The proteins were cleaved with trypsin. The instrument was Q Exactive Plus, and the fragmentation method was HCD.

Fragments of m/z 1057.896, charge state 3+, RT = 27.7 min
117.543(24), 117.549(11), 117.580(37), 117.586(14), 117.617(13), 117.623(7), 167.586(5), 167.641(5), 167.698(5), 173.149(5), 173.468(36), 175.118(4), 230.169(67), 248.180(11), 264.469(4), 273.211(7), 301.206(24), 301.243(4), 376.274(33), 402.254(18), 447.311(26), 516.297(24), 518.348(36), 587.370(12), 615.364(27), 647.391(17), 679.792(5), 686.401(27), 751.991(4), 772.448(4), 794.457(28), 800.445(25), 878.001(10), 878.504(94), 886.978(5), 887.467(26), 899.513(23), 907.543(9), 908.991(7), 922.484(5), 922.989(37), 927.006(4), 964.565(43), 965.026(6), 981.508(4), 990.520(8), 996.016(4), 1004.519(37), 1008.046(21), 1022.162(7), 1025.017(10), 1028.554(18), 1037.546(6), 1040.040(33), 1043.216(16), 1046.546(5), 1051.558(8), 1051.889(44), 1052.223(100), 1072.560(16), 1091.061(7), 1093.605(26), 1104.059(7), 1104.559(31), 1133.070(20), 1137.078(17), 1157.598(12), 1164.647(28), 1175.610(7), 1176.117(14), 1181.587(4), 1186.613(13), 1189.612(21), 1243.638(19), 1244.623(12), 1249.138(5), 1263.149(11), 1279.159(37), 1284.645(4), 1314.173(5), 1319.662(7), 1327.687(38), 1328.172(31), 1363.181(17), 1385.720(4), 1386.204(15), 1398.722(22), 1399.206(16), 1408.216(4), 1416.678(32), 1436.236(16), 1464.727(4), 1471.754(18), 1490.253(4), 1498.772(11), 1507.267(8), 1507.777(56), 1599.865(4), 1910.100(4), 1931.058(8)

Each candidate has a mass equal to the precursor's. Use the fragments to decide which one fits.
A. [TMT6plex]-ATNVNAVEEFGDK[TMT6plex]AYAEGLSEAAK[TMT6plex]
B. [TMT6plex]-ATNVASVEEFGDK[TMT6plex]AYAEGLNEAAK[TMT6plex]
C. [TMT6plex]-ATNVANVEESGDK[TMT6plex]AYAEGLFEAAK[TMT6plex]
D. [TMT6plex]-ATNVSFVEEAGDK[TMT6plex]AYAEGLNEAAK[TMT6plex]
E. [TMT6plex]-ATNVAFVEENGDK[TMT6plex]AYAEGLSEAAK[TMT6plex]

C; [TMT6plex]-ATNVANVEESGDK[TMT6plex]AYAEGLFEAAK[TMT6plex].

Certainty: high
Peak labels: intact tag at 230.169, a1 at 273.211, b1 at 301.206, y1 at 376.274, b2 at 402.254, y2 at 447.311, b3 at 516.297, y3 at 518.348, a4 at 587.370, b4 at 615.364, y4 at 647.391, b5 at 686.401, a6 at 772.448, y5 at 794.457, b6 at 800.445, y12++ at 878.504, b13++ at 887.467, b7 at 899.513, y6 at 907.543, b14++ at 922.989, y13-H2O++ at 927.006, y7 at 964.565, b15++ at 1004.519, y15++ at 1008.046, b8 at 1028.554, b16++ at 1040.040, parent-H2O+++ at 1051.889, parent-NH3+++ at 1052.223, y16++ at 1072.560, y8 at 1093.605, b17++ at 1104.559, b18++ at 1133.070, y17++ at 1137.078, b9 at 1157.598, y9 at 1164.647, y18++ at 1186.613, b19++ at 1189.612, y19++ at 1243.638, b10 at 1244.623, b20++ at 1263.149, y20++ at 1279.159, b22++ at 1363.181, y22++ at 1385.720, b12 at 1416.678, y23++ at 1436.236